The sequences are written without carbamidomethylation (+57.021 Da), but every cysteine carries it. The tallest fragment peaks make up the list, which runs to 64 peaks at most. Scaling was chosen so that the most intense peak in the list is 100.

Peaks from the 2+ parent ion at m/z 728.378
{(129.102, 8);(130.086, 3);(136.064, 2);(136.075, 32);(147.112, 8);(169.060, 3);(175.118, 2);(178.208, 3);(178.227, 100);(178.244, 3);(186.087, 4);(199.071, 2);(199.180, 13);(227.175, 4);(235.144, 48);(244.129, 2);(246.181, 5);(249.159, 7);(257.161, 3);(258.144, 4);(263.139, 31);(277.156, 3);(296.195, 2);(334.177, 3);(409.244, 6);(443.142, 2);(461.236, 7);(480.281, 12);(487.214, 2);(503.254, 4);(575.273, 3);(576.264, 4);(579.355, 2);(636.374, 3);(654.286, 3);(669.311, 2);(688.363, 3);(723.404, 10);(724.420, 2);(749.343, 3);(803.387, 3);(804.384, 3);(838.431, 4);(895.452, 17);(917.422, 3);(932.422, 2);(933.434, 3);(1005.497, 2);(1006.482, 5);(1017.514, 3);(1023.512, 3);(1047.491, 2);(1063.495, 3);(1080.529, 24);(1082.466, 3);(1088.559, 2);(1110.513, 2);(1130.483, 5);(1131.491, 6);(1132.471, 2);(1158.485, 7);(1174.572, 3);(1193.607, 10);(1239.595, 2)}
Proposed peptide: VYIGQGDSGVAYVK (prob. 0.99)
Modifications: none; Monoisotopic mass: 1454.7405 Da; Backbone bonds with an ion: 12 of 13; Observed mass: 1454.741 Da; Order taken from the database: V1-Y2
Peaks accounted for: 235.144 is a2 | 136.075 is Imm-Y | 263.139 is b2 | 1080.529 is y11 | 895.452 is y9 | 480.281 is y4 | 723.404 is y7 | 1193.607 is y12 | 129.102 is y1-H2O | 147.112 is y1 | 249.159 is internal YI-CO | 409.244 is y3 | 246.181 is y2 | 1006.482 is y10-NH3 | 503.254 is y10-H2O^2 | 838.431 is y8 | 186.087 is internal GQ | 130.086 is y1-NH3 | 277.156 is internal YI | 334.177 is internal YIG | 636.374 is y6 | 1023.512 is y10 | 1063.495 is y11-NH3 | 1005.497 is y10-H2O | 244.129 is internal SGV | 579.355 is y5

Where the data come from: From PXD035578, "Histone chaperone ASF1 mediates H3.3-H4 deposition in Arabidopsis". Organism: Arabidopsis thaliana. Co-immunoprecipitation of epitope-tagged ASF1 from young inflorescences; urea digestion with Lys-C and trypsin; C18 desalting; 140 min nano-LC gradient on an in-house ReproSil C18 column; Orbitrap Fusion/Lumos MS/MS. Recorded for this sample: strain: Col-0; method: IP-MS, 140 min gradient, Orbitrap. Enzyme used for proteolysis: trypsin. Fragmented using HCD.